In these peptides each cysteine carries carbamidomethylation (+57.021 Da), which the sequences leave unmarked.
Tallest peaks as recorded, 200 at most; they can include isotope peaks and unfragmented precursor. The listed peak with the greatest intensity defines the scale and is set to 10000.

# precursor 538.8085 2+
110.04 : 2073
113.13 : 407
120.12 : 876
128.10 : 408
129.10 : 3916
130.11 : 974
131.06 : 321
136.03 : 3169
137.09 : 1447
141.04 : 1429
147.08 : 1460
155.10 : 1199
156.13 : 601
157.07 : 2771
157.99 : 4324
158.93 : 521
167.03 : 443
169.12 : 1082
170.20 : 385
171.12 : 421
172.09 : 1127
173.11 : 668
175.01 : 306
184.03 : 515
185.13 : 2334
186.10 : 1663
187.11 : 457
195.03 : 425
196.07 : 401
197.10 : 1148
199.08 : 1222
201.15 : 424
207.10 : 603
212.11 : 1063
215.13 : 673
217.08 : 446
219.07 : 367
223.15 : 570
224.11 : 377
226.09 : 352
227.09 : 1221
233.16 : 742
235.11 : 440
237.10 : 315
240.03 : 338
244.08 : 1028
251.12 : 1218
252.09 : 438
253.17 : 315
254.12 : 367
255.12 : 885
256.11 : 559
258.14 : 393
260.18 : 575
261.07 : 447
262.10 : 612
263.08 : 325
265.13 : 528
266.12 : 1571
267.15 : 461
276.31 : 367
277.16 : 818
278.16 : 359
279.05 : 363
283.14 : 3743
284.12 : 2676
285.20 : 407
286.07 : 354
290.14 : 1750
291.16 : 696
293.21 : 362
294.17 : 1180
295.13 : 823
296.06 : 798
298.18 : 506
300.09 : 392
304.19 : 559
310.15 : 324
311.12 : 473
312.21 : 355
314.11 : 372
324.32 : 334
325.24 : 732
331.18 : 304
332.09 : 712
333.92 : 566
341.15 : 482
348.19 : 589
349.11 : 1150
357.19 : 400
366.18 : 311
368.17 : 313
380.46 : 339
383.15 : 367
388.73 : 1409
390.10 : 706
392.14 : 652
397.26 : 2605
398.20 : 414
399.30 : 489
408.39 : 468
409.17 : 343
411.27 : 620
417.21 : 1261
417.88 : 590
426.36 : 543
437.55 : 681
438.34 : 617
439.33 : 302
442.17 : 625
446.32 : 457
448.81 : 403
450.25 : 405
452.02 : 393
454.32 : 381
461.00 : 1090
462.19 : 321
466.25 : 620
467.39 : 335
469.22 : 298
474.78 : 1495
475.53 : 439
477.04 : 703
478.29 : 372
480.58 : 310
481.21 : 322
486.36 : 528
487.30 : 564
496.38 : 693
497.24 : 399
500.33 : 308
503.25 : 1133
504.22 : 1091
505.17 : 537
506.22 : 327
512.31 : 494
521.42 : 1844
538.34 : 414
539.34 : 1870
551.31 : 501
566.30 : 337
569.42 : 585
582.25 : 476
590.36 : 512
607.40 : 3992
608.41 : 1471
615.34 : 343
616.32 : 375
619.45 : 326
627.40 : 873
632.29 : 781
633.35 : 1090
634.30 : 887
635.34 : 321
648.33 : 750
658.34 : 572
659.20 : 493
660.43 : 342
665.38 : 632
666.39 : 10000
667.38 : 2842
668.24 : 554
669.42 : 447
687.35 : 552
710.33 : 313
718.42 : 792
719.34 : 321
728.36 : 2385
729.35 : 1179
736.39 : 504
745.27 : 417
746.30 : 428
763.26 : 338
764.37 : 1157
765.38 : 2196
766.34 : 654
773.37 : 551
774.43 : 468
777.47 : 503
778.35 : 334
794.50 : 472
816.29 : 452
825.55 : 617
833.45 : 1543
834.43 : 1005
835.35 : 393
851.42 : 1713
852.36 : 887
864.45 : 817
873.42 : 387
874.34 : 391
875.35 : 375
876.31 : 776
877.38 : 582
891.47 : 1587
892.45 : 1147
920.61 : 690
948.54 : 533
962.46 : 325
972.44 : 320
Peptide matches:
#1 GAPGQPGTILR[Label:13C(6)15N(4)] (confidence 90%)
Calculated mass: 1075.6014 Da
Precursor mass error: +1.0 ppm
Matched intensity: 20%
Organism: Homo sapiens
Annotation: y6 = 666.39, b2 = 129.10, b4 = 283.14, y6 isotope = 667.38, y1 = 185.13, y8 = 851.42, y8-H2O = 833.45, y9++ = 474.78, y8 isotope = 852.36, a4 = 255.12, a10 = 864.45, y9 = 948.54, b4-H2O = 265.13, y2 = 298.18, y5-H2O = 551.31, y4 = 512.31, y7 = 794.50, b3 = 226.09

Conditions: Taxonomy: Homo sapiens. The instrument used was Orbitrap Fusion. The fragment scans are low resolution (about ±0.5 m/z).